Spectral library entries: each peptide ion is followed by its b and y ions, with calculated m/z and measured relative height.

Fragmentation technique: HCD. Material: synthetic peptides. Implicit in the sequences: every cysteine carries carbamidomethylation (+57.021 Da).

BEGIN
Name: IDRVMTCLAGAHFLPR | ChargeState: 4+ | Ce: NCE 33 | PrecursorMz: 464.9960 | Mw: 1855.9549
"m/z","norm. int.","Annotation"
"175.119","14","y1"
"193.113","2","b3(2+)"
"229.118","6","b2"
"242.648","2","b4(2+)"
"272.172","34","y2"
"308.168","3","b5(2+)"
"335.195","66","y5(2+)"
"358.692","3","b6(2+)"
"370.714","12","y6(2+)"
"381.203","1","y10(3+)"
"385.219","13","b3"
"399.224","39","y7(2+)"
"434.743","100","y8(2+)"
"438.707","4","b7(2+)"
"484.288","18","b4"
"491.285","39","y9(2+)"
"532.324","83","y4"
"543.622","8","y14(3+)"
"571.300","18","y10(2+)"
"581.964","43","y15(3+)"
"615.328","28","b5"
"621.824","7","y11(2+)"
"669.383","35","y5"
"687.344","1","y12(2+)"
"716.376","17","b6"
"736.860","2","b13(2+)"
"736.879","2","y13(2+)"
"740.420","8","y6"
"797.442","40","y7"
"868.479","37","y8"
"876.407","17","b7"
"981.563","8","y9"
"1141.594","1","y10"
END

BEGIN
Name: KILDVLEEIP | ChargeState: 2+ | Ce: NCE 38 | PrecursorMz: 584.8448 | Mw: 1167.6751
"m/z","norm. int.","Annotation"
"116.071","100","y1"
"229.155","4","y2"
"242.186","2","b2"
"355.270","4","b3"
"470.297","7","b4"
"569.366","13","b5"
"682.450","11","b6"
"811.492","14","b7"
"940.535","16","b8"
"1053.619","1","b9"
END

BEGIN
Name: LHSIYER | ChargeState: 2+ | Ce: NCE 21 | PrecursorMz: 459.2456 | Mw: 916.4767
"m/z","norm. int.","Annotation"
"175.119","4","y1"
"251.150","81","b2"
"304.162","1","y2"
"338.182","7","b3"
"402.704","69","y6(2+)"
"451.266","1","b4"
"467.225","6","y3"
"580.309","10","y4"
"614.330","1","b5"
"667.341","100","y5"
"743.372","1","b6"
"804.400","2","y6"
END

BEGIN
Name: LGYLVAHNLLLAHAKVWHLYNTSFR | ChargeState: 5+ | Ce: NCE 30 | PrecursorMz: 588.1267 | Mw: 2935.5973
"m/z","norm. int.","Annotation"
"171.113","70","b2"
"175.119","38","y1"
"334.176","90","b3"
"409.219","15","y3"
"447.260","9","b4"
"510.267","26","y4"
"519.262","28","y8(2+)"
"553.623","26","y13(3+)"
"577.302","23","y14(3+)"
"612.301","30","y9(2+)"
"614.997","14","y15(3+)"
"624.310","67","y5"
"652.692","19","y16(3+)"
"679.723","30","b18(3+)"
"690.386","31","y17(3+)"
"725.883","71","y11(2+)"
"728.401","57","y18(3+)"
"761.402","49","y12(2+)"
"774.087","68","y19(3+)"
"787.373","100","y6"
"797.766","68","y20(3+)"
"829.931","42","y13(2+)"
"830.789","60","y21(3+)"
"865.450","38","y14(2+)"
"868.468","42","b8"
"868.483","42","y22(3+)"
"900.457","43","y7"
"921.992","30","y15(2+)"
"978.534","16","y16(2+)"
"981.552","10","b9"
"1037.516","26","y8"
"1092.097","19","y18(2+)"
"1223.596","23","y9"
END

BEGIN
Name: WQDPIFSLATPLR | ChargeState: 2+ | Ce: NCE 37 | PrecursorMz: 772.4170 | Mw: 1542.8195
"m/z","norm. int.","Annotation"
"175.119","11","y1"
"288.203","1","y2"
"315.145","8","b2"
"385.256","15","y3"
"430.172","6","b3"
"486.303","9","y4"
"527.225","1","b4"
"557.341","14","y5"
"557.835","1","y10(2+)"
"670.425","10","y6"
"757.457","28","y7"
"904.525","37","y8"
"1017.609","10","y9"
"1114.662","100","y10"
"1229.689","34","y11"
"1357.747","3","y12"
END

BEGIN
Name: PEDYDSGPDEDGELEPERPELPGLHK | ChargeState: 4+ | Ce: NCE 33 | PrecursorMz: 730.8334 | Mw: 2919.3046
"m/z","norm. int.","Annotation"
"147.113","14","y1"
"227.103","16","b2"
"284.172","29","y2"
"342.130","47","b3"
"454.277","4","y4"
"505.193","17","b4"
"523.809","3","y9(2+)"
"551.330","24","y5"
"588.330","4","y10(2+)"
"620.220","33","b5"
"636.857","100","y11(2+)"
"664.414","3","y6"
"701.378","46","y12(2+)"
"707.252","12","b6"
"719.687","8","y19(3+)"
"757.920","65","y13(2+)"
"764.273","19","b7"
"822.441","15","y14(2+)"
"850.952","42","y15(2+)"
"890.509","4","y8"
"908.465","29","y16(2+)"
"972.987","7","y17(2+)"
"976.353","14","b9"
"1030.500","8","y18(2+)"
"1272.706","4","y11"
"1406.487","6","b13"
END

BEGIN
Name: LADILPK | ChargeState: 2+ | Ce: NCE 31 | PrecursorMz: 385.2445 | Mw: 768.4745
"m/z","norm. int.","Annotation"
"147.113","8","y1"
"185.128","16","b2"
"244.166","100","y2"
"300.155","24","b3"
"357.250","12","y3"
"413.239","5","b4"
"470.334","10","y4"
"585.361","26","y5"
"656.398","42","y6"
END

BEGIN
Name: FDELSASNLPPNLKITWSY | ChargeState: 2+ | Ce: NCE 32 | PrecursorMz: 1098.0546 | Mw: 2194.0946
"m/z","norm. int.","Annotation"
"182.081","2","y1"
"263.103","19","b2"
"269.113","5","y2"
"392.145","28","b3"
"455.193","2","y3"
"505.229","11","b4"
"556.240","2","y4"
"592.261","4","b5"
"609.830","2","y10(2+)"
"663.298","5","b6"
"797.419","10","y6"
"864.373","7","b8"
"910.503","4","y7"
"977.457","23","b9"
"1024.546","3","y8"
"1121.599","8","y9"
"1218.652","100","y10"
"1331.736","5","y11"
"1445.779","2","y12"
"1532.811","4","y13"
"1690.880","2","y15"
END

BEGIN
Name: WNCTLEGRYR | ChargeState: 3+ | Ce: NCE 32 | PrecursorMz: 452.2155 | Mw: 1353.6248
"m/z","norm. int.","Annotation"
"175.119","9","y1"
"276.156","22","y4(2+)"
"301.130","3","b2"
"338.182","4","y2"
"340.677","5","y5(2+)"
"397.219","13","y6(2+)"
"447.743","22","y7(2+)"
"527.759","45","y8(2+)"
"551.305","5","y4"
"584.780","100","y9(2+)"
"590.764","2","b9(2+)"
"680.347","3","y5"
"793.432","2","y6"
"894.479","2","y7"
END